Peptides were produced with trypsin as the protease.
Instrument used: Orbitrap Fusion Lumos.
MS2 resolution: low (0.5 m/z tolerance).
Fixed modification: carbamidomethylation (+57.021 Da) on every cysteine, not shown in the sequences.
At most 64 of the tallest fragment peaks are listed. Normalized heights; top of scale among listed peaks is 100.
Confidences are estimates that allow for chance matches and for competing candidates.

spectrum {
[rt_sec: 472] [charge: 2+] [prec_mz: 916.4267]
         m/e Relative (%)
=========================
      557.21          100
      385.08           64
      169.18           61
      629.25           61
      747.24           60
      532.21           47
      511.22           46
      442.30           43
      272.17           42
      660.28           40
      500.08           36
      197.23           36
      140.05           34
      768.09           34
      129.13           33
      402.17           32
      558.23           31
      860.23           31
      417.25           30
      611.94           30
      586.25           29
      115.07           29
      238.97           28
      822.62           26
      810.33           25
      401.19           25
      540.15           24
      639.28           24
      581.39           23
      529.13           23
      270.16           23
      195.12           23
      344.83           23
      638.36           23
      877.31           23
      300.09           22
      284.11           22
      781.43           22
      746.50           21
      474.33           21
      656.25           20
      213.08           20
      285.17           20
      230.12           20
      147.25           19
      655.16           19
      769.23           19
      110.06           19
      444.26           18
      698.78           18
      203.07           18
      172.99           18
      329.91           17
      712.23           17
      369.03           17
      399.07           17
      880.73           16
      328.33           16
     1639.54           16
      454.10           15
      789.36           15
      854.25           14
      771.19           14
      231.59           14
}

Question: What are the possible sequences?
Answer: ETGDGDPVSNISQTHFK (99%)

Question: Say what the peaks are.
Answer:
557.21	b_6-H2O
385.08	b_4-H2O
629.25	y_11++
747.24	y_6
532.21	y_4
660.28	y_5
129.13	y_1-H2O
558.23	b_6-H2O 13C
860.23	y_7
270.16	b_3-H2O
213.08	b_2-H2O
147.25	y_1
110.06	imm(H)
203.07	a_2
771.19	b_8

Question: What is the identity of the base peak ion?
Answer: m/z 557.21, ion b_6-H2O, the first 6 residues (ETGDGD), charge 1+ after loss of water.